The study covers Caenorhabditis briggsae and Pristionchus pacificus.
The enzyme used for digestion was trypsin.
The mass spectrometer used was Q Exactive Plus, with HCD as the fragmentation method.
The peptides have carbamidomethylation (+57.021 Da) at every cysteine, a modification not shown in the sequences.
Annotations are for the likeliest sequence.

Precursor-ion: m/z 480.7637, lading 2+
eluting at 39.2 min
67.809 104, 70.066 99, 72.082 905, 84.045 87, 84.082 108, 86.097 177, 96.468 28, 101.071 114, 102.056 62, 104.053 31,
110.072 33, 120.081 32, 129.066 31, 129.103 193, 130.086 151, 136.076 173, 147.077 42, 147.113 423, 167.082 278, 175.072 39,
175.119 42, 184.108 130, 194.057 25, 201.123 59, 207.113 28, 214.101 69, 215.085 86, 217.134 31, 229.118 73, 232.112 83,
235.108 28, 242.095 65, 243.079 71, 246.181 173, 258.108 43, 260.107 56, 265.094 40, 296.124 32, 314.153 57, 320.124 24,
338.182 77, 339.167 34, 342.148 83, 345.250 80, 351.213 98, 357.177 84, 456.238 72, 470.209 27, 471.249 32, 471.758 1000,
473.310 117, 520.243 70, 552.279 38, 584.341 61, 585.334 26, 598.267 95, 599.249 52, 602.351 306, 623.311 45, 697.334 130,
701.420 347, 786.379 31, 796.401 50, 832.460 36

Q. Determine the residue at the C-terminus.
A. Lysine (K).

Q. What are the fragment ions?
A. 147.113 y1 +K | 246.181 y2 +V | 345.250 y3 +V | 473.310 y4 +Q | 602.351 y5 +E | 701.420 y6 +V | 351.213 y6^2 | 832.460 y7 +M | 260.107 b2 +QM | 129.103 y1-H2O | 130.086 y1-NH3 | 584.341 y5-H2O | 242.095 b2-H2O | 243.079 b2-NH3 | 342.148 b3-NH3 | 470.209 b4-H2O | 598.267 b5-H2O | 599.249 b5-NH3 | 697.334 b6-H2O | 796.401 b7-H2O | 101.071 a1 | 232.112 a2 | 471.758 precursor-H2O^2 | 201.123 int VE-CO | 229.118 int VE | 258.108 int EQ | 339.167 int VEQ-H2O | 357.177 int VEQ | 72.082 imm(V) | 84.045 imm(E-H2O) | 84.082 imm(K-NH3) | 102.056 imm(E) | 104.053 imm(M)

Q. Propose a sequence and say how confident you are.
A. QMVEQVVK - 99%